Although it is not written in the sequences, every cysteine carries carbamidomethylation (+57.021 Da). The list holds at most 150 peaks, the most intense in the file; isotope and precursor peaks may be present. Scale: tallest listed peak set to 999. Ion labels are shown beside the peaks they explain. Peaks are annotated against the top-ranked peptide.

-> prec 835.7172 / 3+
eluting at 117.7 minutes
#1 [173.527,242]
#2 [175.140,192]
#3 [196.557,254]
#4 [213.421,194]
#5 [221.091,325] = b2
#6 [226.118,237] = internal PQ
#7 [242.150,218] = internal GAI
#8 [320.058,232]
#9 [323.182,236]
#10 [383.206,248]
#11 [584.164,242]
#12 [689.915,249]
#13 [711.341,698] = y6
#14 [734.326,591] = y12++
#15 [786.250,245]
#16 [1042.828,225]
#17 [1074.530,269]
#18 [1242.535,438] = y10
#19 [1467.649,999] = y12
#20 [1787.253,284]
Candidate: GYIWNYGAIPQTWEDPNHTDK
Certainty: 60%
Other possibilities: anything else (prob. 40%)
Measured neutral mass: 2504.130 Da

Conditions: The sample material stems from Sparus aurata. Sample conditions: material: liver; trial: overcrowding; time: 54 days. Proteins were cut into peptides with trypsin. What were the spectra measured on? Q Exactive.